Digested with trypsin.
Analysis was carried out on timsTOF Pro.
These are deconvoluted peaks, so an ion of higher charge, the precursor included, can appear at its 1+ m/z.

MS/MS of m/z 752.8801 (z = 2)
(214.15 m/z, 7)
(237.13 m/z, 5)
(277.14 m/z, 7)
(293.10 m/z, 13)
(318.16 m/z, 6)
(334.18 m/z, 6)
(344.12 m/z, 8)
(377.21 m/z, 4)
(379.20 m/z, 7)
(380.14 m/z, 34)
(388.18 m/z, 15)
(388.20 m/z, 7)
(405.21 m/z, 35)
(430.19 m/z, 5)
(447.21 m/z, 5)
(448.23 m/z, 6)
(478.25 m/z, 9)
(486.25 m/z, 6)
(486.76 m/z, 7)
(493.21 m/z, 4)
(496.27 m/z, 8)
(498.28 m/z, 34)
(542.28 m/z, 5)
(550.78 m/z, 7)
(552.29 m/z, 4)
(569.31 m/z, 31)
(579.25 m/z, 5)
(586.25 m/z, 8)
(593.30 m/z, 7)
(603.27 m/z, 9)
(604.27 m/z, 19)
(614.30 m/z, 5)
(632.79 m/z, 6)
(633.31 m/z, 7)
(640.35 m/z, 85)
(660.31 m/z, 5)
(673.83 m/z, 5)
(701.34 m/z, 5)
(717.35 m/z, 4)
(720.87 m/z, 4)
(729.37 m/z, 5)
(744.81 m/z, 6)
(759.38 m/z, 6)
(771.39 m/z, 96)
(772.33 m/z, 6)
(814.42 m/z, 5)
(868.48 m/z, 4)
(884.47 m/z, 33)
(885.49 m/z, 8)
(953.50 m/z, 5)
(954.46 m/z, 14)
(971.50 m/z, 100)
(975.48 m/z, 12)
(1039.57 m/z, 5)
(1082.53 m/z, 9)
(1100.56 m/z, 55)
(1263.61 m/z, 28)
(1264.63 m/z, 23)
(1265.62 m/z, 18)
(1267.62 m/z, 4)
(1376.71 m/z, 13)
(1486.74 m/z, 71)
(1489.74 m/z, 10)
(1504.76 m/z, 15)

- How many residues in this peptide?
  13 residues long.

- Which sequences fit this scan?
  QLYESLMAAHVSR (prob. 0.99)

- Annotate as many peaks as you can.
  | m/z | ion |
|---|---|
| 214.15 | a2 |
| 377.21 | a3 |
| 379.20 | int. AAHV |
| 388.18 | b3-NH3 |
| 405.21 | b3 |
| 486.25 | y9++ |
| 486.76 | y9++ isotope |
| 498.28 | y4 |
| 550.78 | y10++ |
| 552.29 | y5-NH3 |
| 569.31 | y5 |
| 603.27 | b5-H2O |
| 604.27 | b5-NH3 |
| 640.35 | y6 |
| 717.35 | b6-NH3 |
| 771.39 | y7 |
| 884.47 | y8 |
| 953.50 | y9-H2O |
| 954.46 | y9-NH3 |
| 971.50 | y9 |
| 1082.53 | y10-H2O |
| 1100.56 | y10 |
| 1263.61 | y11 |
| 1376.71 | y12 |
| 1504.76 | parent |

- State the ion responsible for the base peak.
  m/z 971.50, ion y9, the last 9 residues (SLMAAHVSR), charge 1+.